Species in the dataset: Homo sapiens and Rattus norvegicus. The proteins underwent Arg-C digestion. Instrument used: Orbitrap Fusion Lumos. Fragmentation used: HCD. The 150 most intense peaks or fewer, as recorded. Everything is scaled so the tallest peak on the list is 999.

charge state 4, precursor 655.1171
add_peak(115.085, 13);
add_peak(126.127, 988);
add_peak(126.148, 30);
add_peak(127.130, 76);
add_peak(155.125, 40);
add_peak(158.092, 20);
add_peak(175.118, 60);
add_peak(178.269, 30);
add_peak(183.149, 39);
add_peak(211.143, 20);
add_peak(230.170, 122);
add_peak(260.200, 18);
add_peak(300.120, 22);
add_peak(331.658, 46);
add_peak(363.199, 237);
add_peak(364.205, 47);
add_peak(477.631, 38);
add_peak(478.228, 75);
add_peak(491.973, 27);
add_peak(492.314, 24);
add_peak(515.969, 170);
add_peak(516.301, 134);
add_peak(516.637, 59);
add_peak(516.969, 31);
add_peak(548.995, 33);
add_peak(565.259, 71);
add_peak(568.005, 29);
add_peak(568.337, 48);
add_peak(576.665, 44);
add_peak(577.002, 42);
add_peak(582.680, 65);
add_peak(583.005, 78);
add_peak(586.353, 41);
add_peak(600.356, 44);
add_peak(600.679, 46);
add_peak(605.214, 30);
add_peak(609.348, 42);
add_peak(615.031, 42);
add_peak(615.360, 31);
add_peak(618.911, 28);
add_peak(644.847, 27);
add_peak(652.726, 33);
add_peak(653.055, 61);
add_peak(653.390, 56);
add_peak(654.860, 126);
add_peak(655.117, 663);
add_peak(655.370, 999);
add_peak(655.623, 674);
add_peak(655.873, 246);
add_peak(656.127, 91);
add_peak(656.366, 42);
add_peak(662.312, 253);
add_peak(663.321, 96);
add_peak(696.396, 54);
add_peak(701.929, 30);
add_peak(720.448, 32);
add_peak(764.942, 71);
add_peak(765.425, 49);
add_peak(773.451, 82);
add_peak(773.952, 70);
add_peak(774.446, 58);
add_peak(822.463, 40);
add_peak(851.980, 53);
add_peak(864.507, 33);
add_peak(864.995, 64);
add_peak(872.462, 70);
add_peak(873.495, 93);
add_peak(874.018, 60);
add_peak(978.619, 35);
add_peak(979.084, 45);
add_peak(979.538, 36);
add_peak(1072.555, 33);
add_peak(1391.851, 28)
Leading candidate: (tmt)-SGMK(tmt)IGRIEDVTPIPSDSTR
ID confidence: 99%
Mods: a TMT 6/10/11-plex tag on the N-terminus and a TMT 6/10/11-plex tag on K4
Calculated monoisotopic mass: 2616.4311 Da
Error: +3.1 ppm
Observed mass: 2616.439 Da
Interpreted peaks: 126.127 reporter, 127.130 reporter, 158.092 y1-NH3, 175.118 y1, 230.170 tag ion, 300.120 PSD internal, 331.658 y6++, 363.199 y3, 364.205 y3 M+1, 477.631 b9+++, 478.228 y4, 515.969 b10+++, 516.301 b10+++ M+1, 516.637 b10+++ M+2, 516.969 b10+++ M+3, 548.995 b11+++, 565.259 y5, 582.680 b12+++, 586.353 b7-NH3++, 615.031 b13+++, 615.360 b13+++ M+1, 652.726 b14+++, 653.055 b14+++ M+1, 653.390 b14+++ M+2, 655.117 p++++, 655.370 p++++ M+1, 655.623 p++++ M+2, 655.873 p++++ M+3, 662.312 y6, 663.321 y6 M+1, 764.942 b10-NH3++, 773.451 b10++, 773.952 b10++ M+1, 864.507 b12-H2O++, 864.995 b12-NH3++, 872.462 y8, 873.495 b12++, 1072.555 y10